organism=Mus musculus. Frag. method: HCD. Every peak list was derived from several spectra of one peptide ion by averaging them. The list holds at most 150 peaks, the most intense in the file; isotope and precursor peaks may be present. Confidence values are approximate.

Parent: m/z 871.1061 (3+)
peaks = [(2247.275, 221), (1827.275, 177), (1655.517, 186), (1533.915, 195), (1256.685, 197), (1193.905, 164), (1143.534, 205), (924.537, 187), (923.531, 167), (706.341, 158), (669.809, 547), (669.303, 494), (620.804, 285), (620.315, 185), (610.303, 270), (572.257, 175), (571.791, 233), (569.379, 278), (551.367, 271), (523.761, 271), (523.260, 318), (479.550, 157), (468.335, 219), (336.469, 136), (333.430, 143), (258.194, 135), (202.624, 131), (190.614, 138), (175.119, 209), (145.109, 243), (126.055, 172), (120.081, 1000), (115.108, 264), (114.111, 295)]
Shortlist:
- [+144.1021]-IPITPTSSFVSPPPPTAS[+79.9663]PHSNR [85%]
- [+144.1021]-IPITPTSSFVSPPPPT[+79.9663]ASPHSNR [5%]
The peaks do not settle the modification site.
Modified residues: an iTRAQ 4-plex tag on the N-terminus and phosphorylation on S18
Chemical formula: C111[13C]3H180N30[15N]O37P
Calculated mass: 2610.2965 Da
Share of listed intensity explained: 73%
Cleavages seen: 7 of 22
Source protein: Interferon regulatory factor 2-binding protein 2 (Irf2bp2, E9Q1P8)
Protein's organism: Mus musculus
Order not shown by the fragments: P2-I3, P5-S11, P14-S18, P19-N22
Annotation, taking the likeliest candidate:
114.111: tag reporter
115.108: tag reporter
120.081: immonium F
145.109: whole tag
175.119: y1+
258.194: b1+
468.335: b3+
523.260: y10-H3PO4++
523.761: y10-H3PO4++ 13C
551.367: b4-H2O+
569.379: b4+
571.791: y11-H3PO4++
572.257: y10++
610.303: y5+
620.315: y12-H3PO4++
669.303: y12++
669.809: y12++ 13C
923.531: b8-H2O+
924.537: b8-H2O+ 13C
1143.534: y10+
1256.685: b11-H2O+